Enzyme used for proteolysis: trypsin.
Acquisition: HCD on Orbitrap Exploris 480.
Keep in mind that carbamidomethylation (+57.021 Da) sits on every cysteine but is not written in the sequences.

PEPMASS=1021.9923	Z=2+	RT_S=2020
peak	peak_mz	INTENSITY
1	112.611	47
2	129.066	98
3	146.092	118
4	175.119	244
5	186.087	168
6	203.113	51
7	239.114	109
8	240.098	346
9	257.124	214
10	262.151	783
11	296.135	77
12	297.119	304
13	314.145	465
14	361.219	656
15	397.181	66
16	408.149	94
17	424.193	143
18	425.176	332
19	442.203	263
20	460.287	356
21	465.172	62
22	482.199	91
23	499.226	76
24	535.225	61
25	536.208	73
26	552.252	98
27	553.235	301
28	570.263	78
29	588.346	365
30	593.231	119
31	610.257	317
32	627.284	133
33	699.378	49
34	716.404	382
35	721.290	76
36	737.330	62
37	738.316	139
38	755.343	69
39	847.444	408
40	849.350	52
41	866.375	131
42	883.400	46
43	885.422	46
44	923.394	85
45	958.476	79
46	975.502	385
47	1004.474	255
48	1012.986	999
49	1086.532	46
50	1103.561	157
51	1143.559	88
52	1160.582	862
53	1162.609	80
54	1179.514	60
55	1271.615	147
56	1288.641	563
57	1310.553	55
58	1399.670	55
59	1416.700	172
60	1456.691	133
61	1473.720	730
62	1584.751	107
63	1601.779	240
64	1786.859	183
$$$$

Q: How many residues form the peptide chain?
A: It contains 18 residues.

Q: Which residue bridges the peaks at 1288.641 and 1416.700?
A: The gap comes to 128.059. The residue that fits is glutamine (Q), residue mass 128.059.

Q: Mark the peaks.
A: y1 (175.119), int QG (186.087), b2-H2O (239.114), b2-NH3 (240.098), b2 (257.124), y2 (262.151), b3-H2O (296.135), b3-NH3 (297.119), b3 (314.145), y3 (361.219), b4-H2O (424.193), b4-NH3 (425.176), b4 (442.203), y4 (460.287), b5-H2O (552.252), b5-NH3 (553.235), b5 (570.263), y5 (588.346), b6-NH3 (610.257), b6 (627.284), y6-NH3 (699.378), y6 (716.404), b7-H2O (737.330), b7-NH3 (738.316), b7 (755.343), y7 (847.444), b8-NH3 (866.375), b8 (883.400), y16-NH3++ (885.422), b9-NH3 (923.394), y8-NH3 (958.476), y8 (975.502), precursor-H2O++ (1012.986), y9-NH3 (1086.532), y9 (1103.561), y10-NH3 (1143.559), y10 (1160.582), b11-NH3 (1179.514), y11-NH3 (1271.615), y11 (1288.641), b12-NH3 (1310.553), y12-NH3 (1399.670), y12 (1416.700), y13-NH3 (1456.691), y13 (1473.720), y14-NH3 (1584.751), y14 (1601.779), y16 (1786.859)

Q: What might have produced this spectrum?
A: QQGQQGQQGQQMQQVVSR [0.99]

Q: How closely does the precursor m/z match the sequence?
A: The calculated m/z comes out at 1021.9929, for an error of -0.6 ppm.